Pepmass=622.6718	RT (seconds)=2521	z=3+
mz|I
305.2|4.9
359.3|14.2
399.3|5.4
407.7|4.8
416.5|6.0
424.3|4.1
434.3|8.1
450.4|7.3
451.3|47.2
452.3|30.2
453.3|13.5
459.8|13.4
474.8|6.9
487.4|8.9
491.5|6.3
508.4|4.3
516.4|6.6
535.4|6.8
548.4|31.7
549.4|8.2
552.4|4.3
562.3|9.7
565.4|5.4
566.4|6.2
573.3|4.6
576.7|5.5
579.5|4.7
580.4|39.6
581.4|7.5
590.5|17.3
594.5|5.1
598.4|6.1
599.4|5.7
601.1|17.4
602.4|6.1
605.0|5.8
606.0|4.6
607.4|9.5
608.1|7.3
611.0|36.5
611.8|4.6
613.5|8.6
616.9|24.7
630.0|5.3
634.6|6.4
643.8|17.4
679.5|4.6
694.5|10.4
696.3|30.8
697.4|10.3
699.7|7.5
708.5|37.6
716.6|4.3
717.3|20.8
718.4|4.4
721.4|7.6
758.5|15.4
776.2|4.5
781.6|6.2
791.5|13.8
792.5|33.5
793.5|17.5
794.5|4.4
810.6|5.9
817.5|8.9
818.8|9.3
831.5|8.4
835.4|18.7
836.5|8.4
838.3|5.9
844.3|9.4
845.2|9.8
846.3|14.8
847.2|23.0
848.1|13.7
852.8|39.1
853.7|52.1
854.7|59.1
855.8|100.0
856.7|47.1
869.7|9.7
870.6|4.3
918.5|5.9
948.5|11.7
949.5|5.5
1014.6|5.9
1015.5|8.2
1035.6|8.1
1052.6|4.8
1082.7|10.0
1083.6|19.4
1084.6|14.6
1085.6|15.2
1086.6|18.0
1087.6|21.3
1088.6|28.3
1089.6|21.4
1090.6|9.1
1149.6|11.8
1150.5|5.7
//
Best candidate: (tmtpro)-ETWNLSNHEK(tmtpro) (prob. 0.99)
Molecular formula: C70[13C]14H130N18[15N]4O25 | Calculated mass: 1864.9929 Da | Mass error: +0.4 ppm | Bonds covered: 9 of 9 | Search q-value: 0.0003
Peak annotations:
  359.3 y3(2+)
  434.3 b1
  451.3 y1
  459.8 y5(2+)
  474.8 b5(2+)
  516.4 y6(2+)
  535.4 b2
  562.3 y2-H2O
  573.3 y7(2+)
  580.4 y2
  581.4 y2+i
  616.9 precursor-H2O(3+)
  643.8 b8(2+)
  708.5 b9(2+)
  717.3 y3
  718.4 y3+i
  721.4 b3
  817.5 b4-H2O
  831.5 y4
  835.4 b4
  836.5 b4+i
  918.5 y5
  948.5 b5
  949.5 b5+i
  1035.6 b6
  1149.6 b7
  1150.5 b7+i

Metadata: Organism(s): Homo sapiens. Experimental condition: material: retina (macular punch inferior to fovea); mixed in multiplex: post-mortem interval 12 h and 18 h, 7 donors; fraction: high pH fraction 25% acetonitrile. Digestion of the proteins employed trypsin. These are CID spectra acquired on Orbitrap Eclipse. MS2 resolution: low (0.5 m/z tolerance).